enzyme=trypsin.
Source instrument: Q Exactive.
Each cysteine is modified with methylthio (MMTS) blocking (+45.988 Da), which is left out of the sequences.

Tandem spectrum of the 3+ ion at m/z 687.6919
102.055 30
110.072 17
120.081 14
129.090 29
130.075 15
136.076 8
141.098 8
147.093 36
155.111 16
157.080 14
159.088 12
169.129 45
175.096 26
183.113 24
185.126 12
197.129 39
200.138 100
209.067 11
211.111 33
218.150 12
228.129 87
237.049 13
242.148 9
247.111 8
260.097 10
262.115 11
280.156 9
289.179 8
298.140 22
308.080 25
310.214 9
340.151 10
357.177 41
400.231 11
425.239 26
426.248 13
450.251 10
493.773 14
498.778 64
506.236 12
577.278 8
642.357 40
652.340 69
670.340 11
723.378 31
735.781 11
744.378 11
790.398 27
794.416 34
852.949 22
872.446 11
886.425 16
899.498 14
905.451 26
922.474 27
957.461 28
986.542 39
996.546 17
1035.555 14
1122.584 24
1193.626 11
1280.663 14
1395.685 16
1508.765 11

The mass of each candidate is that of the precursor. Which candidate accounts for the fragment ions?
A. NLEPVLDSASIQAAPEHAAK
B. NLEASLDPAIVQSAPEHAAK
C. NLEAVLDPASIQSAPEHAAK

A. Matched b and y ions by option: 14 for A, 7 for B and 7 for C.

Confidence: firm, 99%
Interpreted peaks:
102.055  imm. E
110.072  imm. H
200.138  a2+
218.150  y2+
298.140  internal-APE
310.214  internal-PVL
340.151  b3-NH3+
357.177  b3+
425.239  internal-PVLD
426.248  y4+
506.236  internal-PEHAA
652.340  y6+
723.378  y7+
794.416  y8+
852.949  y17++
905.451  y9-NH3+
922.474  y9+
1035.555  y10+
1122.584  y11+
1193.626  y12+
1280.663  y13+
1395.685  y14+
1508.765  y15+